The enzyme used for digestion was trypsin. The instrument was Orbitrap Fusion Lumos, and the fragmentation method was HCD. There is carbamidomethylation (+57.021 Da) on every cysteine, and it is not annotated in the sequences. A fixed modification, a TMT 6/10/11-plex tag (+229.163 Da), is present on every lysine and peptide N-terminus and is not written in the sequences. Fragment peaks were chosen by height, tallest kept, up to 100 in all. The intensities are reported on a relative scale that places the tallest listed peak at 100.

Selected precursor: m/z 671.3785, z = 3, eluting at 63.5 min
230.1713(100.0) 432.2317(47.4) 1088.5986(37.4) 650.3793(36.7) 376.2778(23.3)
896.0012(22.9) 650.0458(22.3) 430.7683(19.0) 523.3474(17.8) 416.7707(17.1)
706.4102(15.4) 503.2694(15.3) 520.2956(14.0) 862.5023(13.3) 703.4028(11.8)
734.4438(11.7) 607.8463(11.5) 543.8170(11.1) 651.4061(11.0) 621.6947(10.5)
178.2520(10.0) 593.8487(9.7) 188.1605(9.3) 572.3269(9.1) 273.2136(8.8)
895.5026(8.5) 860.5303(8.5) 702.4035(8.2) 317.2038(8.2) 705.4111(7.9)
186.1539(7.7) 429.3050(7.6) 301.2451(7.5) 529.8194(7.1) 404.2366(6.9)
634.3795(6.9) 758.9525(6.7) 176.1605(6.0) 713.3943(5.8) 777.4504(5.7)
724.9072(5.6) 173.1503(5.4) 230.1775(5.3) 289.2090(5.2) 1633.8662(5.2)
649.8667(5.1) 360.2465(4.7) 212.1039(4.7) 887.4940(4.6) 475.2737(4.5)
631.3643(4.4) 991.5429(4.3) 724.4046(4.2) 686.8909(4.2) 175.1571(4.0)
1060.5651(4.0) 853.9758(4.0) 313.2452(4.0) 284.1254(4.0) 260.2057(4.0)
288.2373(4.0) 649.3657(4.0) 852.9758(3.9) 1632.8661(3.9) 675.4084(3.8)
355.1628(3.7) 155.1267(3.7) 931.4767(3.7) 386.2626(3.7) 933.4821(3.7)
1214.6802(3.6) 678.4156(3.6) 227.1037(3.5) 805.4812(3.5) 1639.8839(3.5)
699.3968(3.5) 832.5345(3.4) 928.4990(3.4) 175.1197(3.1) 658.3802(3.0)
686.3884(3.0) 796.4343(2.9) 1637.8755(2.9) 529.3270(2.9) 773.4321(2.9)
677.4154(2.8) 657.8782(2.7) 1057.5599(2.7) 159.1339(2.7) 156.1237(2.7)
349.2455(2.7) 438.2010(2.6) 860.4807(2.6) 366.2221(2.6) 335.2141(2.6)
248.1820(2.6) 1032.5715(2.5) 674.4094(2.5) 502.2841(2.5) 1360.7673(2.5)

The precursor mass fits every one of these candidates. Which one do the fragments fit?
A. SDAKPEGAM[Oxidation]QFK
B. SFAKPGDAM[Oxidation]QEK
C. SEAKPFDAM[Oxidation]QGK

Answer: A
How many b and y ions does each candidate match? 12 for A, 2 for B and 2 for C.

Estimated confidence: firm, 99%
Annotated peaks:
230.1713: intact tag
284.1254: int PEG
289.2090: a1
317.2038: b1
355.1628: int PEGA
376.2778: y1
404.2366: a2
430.7683: b4++
432.2317: b2
475.2737: a3
503.2694: b3
523.3474: y2
543.8170: b6++
572.3269: b7++
607.8463: b8++
634.3795: y3-NH3
650.0458: p-CH4SO+++
650.3793: p-CH4SO+++ isotope
651.4061: y3
734.4438: y4-CH4SO
805.4812: y5-CH4SO
832.5345: a4
860.5303: b4
862.5023: y6-CH4SO
991.5429: y7-CH4SO
1088.5986: y8-CH4SO
1214.6802: b8